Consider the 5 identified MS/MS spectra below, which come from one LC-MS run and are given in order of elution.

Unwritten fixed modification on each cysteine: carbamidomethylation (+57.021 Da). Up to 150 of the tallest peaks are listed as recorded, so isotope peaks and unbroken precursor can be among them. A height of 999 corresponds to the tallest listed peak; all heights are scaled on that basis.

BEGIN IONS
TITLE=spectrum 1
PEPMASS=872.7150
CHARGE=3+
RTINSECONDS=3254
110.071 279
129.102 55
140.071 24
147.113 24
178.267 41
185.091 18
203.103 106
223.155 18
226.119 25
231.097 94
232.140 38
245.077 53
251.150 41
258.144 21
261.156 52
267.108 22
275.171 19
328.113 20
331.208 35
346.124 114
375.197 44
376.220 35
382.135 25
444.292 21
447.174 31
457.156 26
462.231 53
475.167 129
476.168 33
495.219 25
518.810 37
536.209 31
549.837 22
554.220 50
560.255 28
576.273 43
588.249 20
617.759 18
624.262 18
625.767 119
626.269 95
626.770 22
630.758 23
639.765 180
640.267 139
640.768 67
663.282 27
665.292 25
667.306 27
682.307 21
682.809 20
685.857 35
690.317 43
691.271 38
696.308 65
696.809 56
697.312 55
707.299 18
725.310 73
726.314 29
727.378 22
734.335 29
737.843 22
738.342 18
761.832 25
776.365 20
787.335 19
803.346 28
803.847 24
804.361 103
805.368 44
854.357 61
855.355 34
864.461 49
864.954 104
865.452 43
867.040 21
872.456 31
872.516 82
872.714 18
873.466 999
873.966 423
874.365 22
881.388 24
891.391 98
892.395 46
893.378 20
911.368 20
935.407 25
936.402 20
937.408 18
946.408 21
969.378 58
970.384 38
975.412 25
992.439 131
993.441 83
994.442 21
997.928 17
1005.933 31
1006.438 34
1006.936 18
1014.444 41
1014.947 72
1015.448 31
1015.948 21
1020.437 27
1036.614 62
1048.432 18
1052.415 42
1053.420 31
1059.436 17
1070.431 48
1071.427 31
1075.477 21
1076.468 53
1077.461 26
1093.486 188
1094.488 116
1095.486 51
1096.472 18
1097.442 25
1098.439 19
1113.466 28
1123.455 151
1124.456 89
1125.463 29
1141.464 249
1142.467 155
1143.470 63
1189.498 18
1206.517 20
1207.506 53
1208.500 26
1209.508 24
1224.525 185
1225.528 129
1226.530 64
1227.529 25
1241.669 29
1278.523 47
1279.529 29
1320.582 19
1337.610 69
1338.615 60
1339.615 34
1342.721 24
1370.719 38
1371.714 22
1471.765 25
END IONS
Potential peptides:
1) TEDEIHEDTAHLMTTSNNNSNNK picked at isotope +1 0.99
Monoisotopic mass: 2614.1202 Da
Peak annotations:
110.071	imm H
129.102	y1-H2O
147.113	y1
203.103	a2
223.155	internal IH-CO
231.097	b2
245.077	internal ED
251.150	internal IH
261.156	y2
267.108	internal HE
328.113	b3-H2O
346.124	b3
375.197	y3
382.135	internal HED
447.174	a4
457.156	b4-H2O
462.231	y4
475.167	b4
476.168	b4 isotope
495.219	internal DEIH
560.255	a5
576.273	y5
588.249	b5
630.758	b11-H2O++
639.765	b11++
640.267	b11++ isotope
640.768	b11++ 2nd isotope
690.317	y6
696.308	b12++
696.809	b12++ isotope
697.312	a6
707.299	b6-H2O
725.310	b6
726.314	b6 isotope
737.843	y13++
738.342	y13++ isotope
761.832	b13++
787.335	y7-NH3
803.346	b14-H2O++
803.847	b14-H2O++ isotope
804.361	y7
805.368	y7 isotope
854.357	b7
855.355	b7 isotope
874.365	y8-NH3
881.388	y16++
891.391	y8
892.395	y8 isotope
969.378	b8
970.384	b8 isotope
975.412	y9-NH3
992.439	y9
993.441	y9 isotope
994.442	y9 2nd isotope
1005.933	y18-NH3++
1006.438	y18-NH3++ isotope
1006.936	y18-NH3++ 2nd isotope
1014.444	y18++
1014.947	y18++ isotope
1015.448	y18++ 2nd isotope
1015.948	y18++ 3rd isotope
1020.437	b18++
1052.415	b9-H2O
1053.420	b9-H2O isotope
1070.431	b9
1071.427	b9 isotope
1075.477	y10-H2O
1076.468	y10-NH3
1093.486	y10
1094.488	y10 isotope
1095.486	y10 2nd isotope
1113.466	a10
1123.455	b10-H2O
1124.456	b10-H2O isotope
1125.463	b10-H2O 2nd isotope
1141.464	b10
1142.467	b10 isotope
1143.470	b10 2nd isotope
1206.517	y11-H2O
1207.506	y11-NH3
1208.500	y11-NH3 isotope
1209.508	y11-NH3 2nd isotope
1224.525	y11
1225.528	y11 isotope
1226.530	y11 2nd isotope
1227.529	y11 3rd isotope
1278.523	b11
1279.529	b11 isotope
1320.582	y12-NH3
1337.610	y12
1338.615	y12 isotope
1339.615	y12 2nd isotope

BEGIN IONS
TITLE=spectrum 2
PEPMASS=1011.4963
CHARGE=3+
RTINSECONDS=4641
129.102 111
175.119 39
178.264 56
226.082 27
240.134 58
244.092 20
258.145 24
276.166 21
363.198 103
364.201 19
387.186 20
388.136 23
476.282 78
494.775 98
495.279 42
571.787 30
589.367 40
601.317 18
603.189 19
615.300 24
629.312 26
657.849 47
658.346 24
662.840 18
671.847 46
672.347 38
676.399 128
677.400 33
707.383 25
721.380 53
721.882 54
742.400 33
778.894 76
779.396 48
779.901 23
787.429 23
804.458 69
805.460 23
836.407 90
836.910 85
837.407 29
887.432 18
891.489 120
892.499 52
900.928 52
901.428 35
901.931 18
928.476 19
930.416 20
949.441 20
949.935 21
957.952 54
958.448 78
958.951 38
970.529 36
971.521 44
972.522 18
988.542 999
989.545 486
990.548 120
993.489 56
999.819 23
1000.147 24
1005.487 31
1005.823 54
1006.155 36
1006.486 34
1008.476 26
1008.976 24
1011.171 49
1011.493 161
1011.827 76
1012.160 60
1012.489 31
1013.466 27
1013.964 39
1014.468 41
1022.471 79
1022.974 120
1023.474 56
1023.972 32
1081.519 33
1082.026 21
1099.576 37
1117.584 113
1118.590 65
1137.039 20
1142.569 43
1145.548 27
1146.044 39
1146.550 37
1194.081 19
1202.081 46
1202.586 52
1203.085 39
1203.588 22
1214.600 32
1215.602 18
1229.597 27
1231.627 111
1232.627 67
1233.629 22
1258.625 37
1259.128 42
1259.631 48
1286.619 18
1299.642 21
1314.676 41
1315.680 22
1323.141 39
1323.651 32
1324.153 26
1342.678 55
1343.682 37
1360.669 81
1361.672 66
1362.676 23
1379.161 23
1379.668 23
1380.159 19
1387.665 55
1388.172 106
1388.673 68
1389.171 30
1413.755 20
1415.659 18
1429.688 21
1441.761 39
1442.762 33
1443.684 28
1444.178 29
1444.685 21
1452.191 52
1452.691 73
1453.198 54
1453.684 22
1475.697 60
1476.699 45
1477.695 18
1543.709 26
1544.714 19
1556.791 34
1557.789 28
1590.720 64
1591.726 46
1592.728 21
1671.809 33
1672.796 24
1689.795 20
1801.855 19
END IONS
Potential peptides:
1) KEEELIERDSLVDDENEPSQSLISTR picked at isotope +1 0.99
Monoisotopic mass: 3030.4629 Da
Peak annotations:
175.119	y1
226.082	internal EN-H2O
240.134	b2-H2O
244.092	internal EN
258.145	b2
276.166	y2
363.198	y3
364.201	y3 isotope
387.186	b3
388.136	internal EEE
476.282	y4
494.775	y9++
495.279	y9++ isotope
571.787	b9++
589.367	y5
601.317	a5
615.300	b10++
629.312	b5
662.840	b11-H2O++
671.847	b11++
672.347	b11++ isotope
676.399	y6
677.400	y6 isotope
721.380	b12++
721.882	b12++ isotope
742.400	b6
778.894	b13++
779.396	b13++ isotope
779.901	b13++ 2nd isotope
787.429	y7-NH3
804.458	y7
805.460	y7 isotope
836.407	b14++
836.910	b14++ isotope
837.407	b14++ 2nd isotope
891.489	y8
892.499	y8 isotope
900.928	b15++
901.428	b15++ isotope
901.931	b15++ 2nd isotope
949.441	b16-NH3++
949.935	b16-NH3++ isotope
957.952	b16++
958.448	b16++ isotope
958.951	b16++ 2nd isotope
970.529	y9-H2O
971.521	y9-NH3
972.522	y9-NH3 isotope
988.542	y9
989.545	y9 isotope
990.548	y9 2nd isotope
1005.487	prec-NH3+++
1005.823	prec-NH3+++ isotope
1006.155	prec-NH3+++ 2nd isotope
1006.486	prec-NH3+++ 3rd isotope
1013.466	b17-H2O++
1013.964	b17-NH3++
1014.468	b17-NH3++ isotope
1022.471	b17++
1022.974	b17++ isotope
1023.474	b17++ 2nd isotope
1023.972	b17++ 3rd isotope
1099.576	y10-H2O
1117.584	y10
1118.590	y10 isotope
1137.039	y20-NH3++
1142.569	b9
1145.548	y20++
1146.044	y20++ isotope
1146.550	y20++ 2nd isotope
1202.081	y21++
1202.586	y21++ isotope
1203.085	y21++ 2nd isotope
1203.588	y21++ 3rd isotope
1214.600	y11-NH3
1215.602	y11-NH3 isotope
1229.597	b10
1231.627	y11
1232.627	y11 isotope
1233.629	y11 2nd isotope
1258.625	y22++
1259.128	y22++ isotope
1259.631	y22++ 2nd isotope
1323.141	y23++
1323.651	y23++ isotope
1324.153	y23++ 2nd isotope
1342.678	b11
1343.682	b11 isotope
1360.669	y12
1361.672	y12 isotope
1362.676	y12 2nd isotope
1387.665	y24++
1388.172	y24++ isotope
1388.673	y24++ 2nd isotope
1389.171	y24++ 3rd isotope
1413.755	a12
1441.761	b12
1442.762	b12 isotope
1443.684	y25-NH3++
1444.178	y25-NH3++ isotope
1444.685	y25-NH3++ 2nd isotope
1452.191	y25++
1452.691	y25++ isotope
1453.198	y25++ 2nd isotope
1475.697	y13
1476.699	y13 isotope
1477.695	y13 2nd isotope
1556.791	b13
1557.789	b13 isotope
1590.720	y14
1591.726	y14 isotope
1592.728	y14 2nd isotope
1671.809	b14
1689.795	y15

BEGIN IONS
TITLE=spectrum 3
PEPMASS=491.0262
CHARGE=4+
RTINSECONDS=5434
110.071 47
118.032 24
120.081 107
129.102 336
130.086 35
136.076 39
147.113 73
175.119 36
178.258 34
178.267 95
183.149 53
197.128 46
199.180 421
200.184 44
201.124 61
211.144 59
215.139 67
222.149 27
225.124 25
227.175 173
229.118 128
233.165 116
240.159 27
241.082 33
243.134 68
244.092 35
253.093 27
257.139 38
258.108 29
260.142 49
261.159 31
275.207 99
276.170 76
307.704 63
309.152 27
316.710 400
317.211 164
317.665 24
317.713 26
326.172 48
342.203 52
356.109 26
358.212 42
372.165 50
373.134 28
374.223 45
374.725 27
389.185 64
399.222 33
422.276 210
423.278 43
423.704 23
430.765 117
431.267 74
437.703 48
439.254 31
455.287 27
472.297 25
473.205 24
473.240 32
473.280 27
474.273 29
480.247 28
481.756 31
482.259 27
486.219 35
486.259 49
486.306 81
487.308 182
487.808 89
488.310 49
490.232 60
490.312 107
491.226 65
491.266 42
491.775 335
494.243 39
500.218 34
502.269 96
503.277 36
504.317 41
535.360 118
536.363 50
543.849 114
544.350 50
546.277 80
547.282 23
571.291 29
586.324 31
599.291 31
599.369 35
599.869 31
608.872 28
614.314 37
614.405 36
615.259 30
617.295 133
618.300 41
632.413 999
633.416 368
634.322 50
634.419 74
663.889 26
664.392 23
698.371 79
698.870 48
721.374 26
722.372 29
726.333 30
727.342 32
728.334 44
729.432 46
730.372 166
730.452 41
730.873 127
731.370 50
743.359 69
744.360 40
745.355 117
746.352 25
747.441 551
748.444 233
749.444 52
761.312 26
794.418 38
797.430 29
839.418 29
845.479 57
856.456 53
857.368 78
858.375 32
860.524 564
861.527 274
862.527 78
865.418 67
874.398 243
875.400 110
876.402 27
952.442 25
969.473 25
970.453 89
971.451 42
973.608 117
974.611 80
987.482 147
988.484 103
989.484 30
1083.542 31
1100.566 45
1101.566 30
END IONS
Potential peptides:
1) MKELDQELIIDPLFKK picked at isotope +1 0.99
Monoisotopic mass: 1959.0751 Da
Peak annotations:
120.081	imm F
129.102	y1-H2O
130.086	y1-NH3
147.113	y1
183.149	internal PL-CO
199.180	internal LI-CO
200.184	internal LI-CO isotope
201.124	internal LD-CO
211.144	internal PL
215.139	internal EL-CO
225.124	internal EL-H2O
227.175	internal LI
229.118	internal LD
233.165	internal LF-CO
243.134	internal EL
244.092	internal DQ
258.108	internal QE
260.142	b2
261.159	internal LF
275.207	y2
276.170	internal FK
309.152	b5++
316.710	y5++
317.211	y5++ isotope
317.713	y5++ 2nd isotope
326.172	internal IDP
342.203	internal IID
358.212	internal PLF
373.134	internal DQE
374.223	y6++
374.725	y6++ isotope
389.185	b3
422.276	y3
423.278	y3 isotope
430.765	y7++
431.267	y7++ isotope
437.703	b7++
439.254	internal IIDP
455.287	internal LIID
473.240	internal DPLF
474.273	a4
486.219	internal ELDQ
486.259	internal KELD
486.306	internal PLFK
487.308	y8++
487.808	y8++ isotope
488.310	y8++ 2nd isotope
494.243	b8++
502.269	b4
503.277	b4 isotope
535.360	y4
536.363	y4 isotope
543.849	y9++
544.350	y9++ isotope
599.291	b5-H2O
599.369	y10-H2O++
599.869	y10-H2O++ isotope
617.295	b5
618.300	b5 isotope
632.413	y5
633.416	y5 isotope
634.419	y5 2nd isotope
663.889	y11-NH3++
664.392	y11-NH3++ isotope
727.342	b6-H2O
728.334	b6-NH3
729.432	y6-H2O
745.355	b6
747.441	y6
748.444	y6 isotope
749.444	y6 2nd isotope
857.368	b7-NH3
858.375	b7-NH3 isotope
860.524	y7
861.527	y7 isotope
862.527	y7 2nd isotope
874.398	b7
875.400	b7 isotope
876.402	b7 2nd isotope
969.473	b8-H2O
970.453	b8-NH3
971.451	b8-NH3 isotope
973.608	y8
974.611	y8 isotope
987.482	b8
988.484	b8 isotope
989.484	b8 2nd isotope
1083.542	b9-NH3
1100.566	b9
1101.566	b9 isotope

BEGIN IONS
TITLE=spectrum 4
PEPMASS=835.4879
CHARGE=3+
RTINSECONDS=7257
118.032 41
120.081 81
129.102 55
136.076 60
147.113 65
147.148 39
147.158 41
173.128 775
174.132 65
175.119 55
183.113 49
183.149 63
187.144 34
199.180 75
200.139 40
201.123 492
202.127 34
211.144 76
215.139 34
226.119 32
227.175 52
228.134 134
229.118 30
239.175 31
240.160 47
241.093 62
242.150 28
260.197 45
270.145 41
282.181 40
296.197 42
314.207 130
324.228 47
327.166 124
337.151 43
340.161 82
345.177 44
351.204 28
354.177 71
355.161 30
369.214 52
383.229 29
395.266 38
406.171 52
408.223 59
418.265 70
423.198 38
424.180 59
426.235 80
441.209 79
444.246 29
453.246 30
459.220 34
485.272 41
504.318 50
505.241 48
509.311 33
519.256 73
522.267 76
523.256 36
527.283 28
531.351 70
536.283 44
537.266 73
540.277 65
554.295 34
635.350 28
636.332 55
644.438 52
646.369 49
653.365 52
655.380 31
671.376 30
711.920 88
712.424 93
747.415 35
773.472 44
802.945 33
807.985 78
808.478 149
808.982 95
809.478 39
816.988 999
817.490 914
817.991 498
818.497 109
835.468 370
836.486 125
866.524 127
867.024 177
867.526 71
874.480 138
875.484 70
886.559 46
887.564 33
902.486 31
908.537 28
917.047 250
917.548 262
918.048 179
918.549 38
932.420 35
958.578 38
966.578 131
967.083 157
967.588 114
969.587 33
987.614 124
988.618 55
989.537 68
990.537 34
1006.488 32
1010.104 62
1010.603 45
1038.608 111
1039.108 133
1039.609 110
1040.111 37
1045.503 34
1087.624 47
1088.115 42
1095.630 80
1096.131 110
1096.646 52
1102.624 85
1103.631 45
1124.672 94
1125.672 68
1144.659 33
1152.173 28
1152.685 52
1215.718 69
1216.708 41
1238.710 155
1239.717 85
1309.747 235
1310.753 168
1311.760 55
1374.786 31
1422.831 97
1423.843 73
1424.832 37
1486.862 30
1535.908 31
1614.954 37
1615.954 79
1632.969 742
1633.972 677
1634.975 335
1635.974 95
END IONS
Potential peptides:
1) SILNGSVTVPIIANHTLEILGTLK picked at isotope +1 0.99
Monoisotopic mass: 2502.4421 Da
Peak annotations:
129.102	y1-H2O
147.113	y1
173.128	a2
174.132	a2 isotope
183.113	b2-H2O
183.149	internal PI-CO
187.144	internal TL-CO
199.180	internal IL-CO
200.139	internal LN-CO
201.123	b2
202.127	b2 isotope
211.144	internal PI
215.139	internal TL
227.175	internal IL
228.134	internal LN
260.197	y2
296.197	b3-H2O
314.207	b3
324.228	internal PII
345.177	internal GSVT
395.266	internal PIIA
418.265	y4
485.272	b5
509.311	internal PIIAN
531.351	y5
554.295	b6-H2O
644.438	y6
646.369	y12-H2O++
653.365	b7-H2O
655.380	y12++
671.376	b7
711.920	y13++
712.424	y13++ isotope
773.472	y7
807.985	y15-H2O++
808.478	y15-NH3++
808.982	y15-NH3++ isotope
809.478	y15-NH3++ 2nd isotope
816.988	y15++
817.490	y15++ isotope
817.991	y15++ 2nd isotope
818.497	y15++ 3rd isotope
866.524	y16++
867.024	y16++ isotope
867.526	y16++ 2nd isotope
886.559	y8
887.564	y8 isotope
917.047	y17++
917.548	y17++ isotope
918.048	y17++ 2nd isotope
918.549	y17++ 3rd isotope
966.578	y18++
967.083	y18++ isotope
967.588	y18++ 2nd isotope
987.614	y9
988.618	y9 isotope
1010.104	y19++
1010.603	y19++ isotope
1038.608	y20++
1039.108	y20++ isotope
1039.609	y20++ 2nd isotope
1040.111	y20++ 3rd isotope
1095.630	y21++
1096.131	y21++ isotope
1124.672	y10
1125.672	y10 isotope
1152.173	y22++
1238.710	y11
1239.717	y11 isotope
1309.747	y12
1310.753	y12 isotope
1311.760	y12 2nd isotope
1422.831	y13
1423.843	y13 isotope
1535.908	y14
1614.954	y15-H2O
1615.954	y15-NH3
1632.969	y15
1633.972	y15 isotope
1634.975	y15 2nd isotope
1635.974	y15 3rd isotope

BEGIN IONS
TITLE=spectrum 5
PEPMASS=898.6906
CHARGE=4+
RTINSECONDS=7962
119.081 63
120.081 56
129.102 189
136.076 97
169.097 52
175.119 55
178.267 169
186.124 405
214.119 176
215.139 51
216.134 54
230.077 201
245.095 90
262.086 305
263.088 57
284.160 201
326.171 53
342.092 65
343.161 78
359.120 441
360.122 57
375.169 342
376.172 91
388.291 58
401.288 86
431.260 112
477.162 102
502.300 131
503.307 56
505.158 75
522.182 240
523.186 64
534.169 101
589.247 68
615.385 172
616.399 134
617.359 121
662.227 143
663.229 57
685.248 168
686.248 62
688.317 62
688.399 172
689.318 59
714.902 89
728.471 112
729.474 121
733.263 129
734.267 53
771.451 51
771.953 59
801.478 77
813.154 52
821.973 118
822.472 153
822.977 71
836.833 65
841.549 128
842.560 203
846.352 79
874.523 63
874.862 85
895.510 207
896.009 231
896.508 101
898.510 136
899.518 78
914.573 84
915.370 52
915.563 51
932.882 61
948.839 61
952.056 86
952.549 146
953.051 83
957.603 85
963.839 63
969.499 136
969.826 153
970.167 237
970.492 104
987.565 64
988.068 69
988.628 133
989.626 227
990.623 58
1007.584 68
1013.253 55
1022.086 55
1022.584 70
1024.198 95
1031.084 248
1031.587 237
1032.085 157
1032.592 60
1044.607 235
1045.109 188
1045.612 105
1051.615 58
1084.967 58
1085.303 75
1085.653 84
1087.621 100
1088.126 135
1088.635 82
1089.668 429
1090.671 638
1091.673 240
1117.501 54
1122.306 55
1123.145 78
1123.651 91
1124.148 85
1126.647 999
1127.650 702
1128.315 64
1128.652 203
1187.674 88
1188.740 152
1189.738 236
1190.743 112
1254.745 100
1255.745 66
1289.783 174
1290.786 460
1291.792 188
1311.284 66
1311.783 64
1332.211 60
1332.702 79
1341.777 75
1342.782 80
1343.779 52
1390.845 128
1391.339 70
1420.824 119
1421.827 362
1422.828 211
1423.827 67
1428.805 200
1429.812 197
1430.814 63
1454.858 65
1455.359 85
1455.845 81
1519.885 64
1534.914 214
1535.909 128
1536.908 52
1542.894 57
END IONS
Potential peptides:
1) DNEYYPM[+15.9949]CEQALSALFTISSKPDILATDLIR picked at isotope +1 0.98
Monoisotopic mass: 3589.7320 Da
Peak annotations:
120.081	imm F
136.076	imm Y
175.119	y1
230.077	b2
326.171	internal PDI
342.092	b3-NH3
359.120	b3
360.122	b3 isotope
401.288	y3
505.158	b4-NH3
522.182	b4
523.186	b4 isotope
534.169	internal PM[+15.9949]CE
617.359	y5
662.227	internal PM[+15.9949]CEQ
663.229	internal PM[+15.9949]CEQ isotope
685.248	b5
686.248	b5 isotope
688.399	y6
714.902	y13++
733.263	internal PM[+15.9949]CEQA
734.267	internal PM[+15.9949]CEQA isotope
771.451	y14++
771.953	y14++ isotope
801.478	y7
821.973	y15++
822.472	y15++ isotope
822.977	y15++ 2nd isotope
895.510	y16++
896.009	y16++ isotope
896.508	y16++ 2nd isotope
914.573	y8
952.056	y17++
952.549	y17++ isotope
953.051	y17++ 2nd isotope
969.499	y26+++
969.826	y26+++ isotope
970.167	y26+++ 2nd isotope
987.565	y18++
988.068	y18++ isotope
1022.086	y19-H2O++
1022.584	y19-H2O++ isotope
1031.084	y19++
1031.587	y19++ isotope
1032.085	y19++ 2nd isotope
1032.592	y19++ 3rd isotope
1087.621	y20++
1088.126	y20++ isotope
1088.635	y20++ 2nd isotope
1123.145	y21++
1123.651	y21++ isotope
1124.148	y21++ 2nd isotope
1126.647	y10
1127.650	y10 isotope
1128.652	y10 2nd isotope
1254.745	y11
1255.745	y11 isotope
1341.777	y12
1342.782	y12 isotope
1343.779	y12 2nd isotope
1428.805	y13
1429.812	y13 isotope
1430.814	y13 2nd isotope

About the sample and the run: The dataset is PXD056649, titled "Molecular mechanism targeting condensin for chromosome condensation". Material from Saccharomyces cerevisiae was analysed. Sample details: material: recombinant full-length Sgo1 with condensin holo-complex; treatment: BS3 crosslinking; extract: gel band, GluC then trypsin digest. Proteins were subjected to digestion with trypsin. These spectra were measured on Orbitrap Fusion Lumos.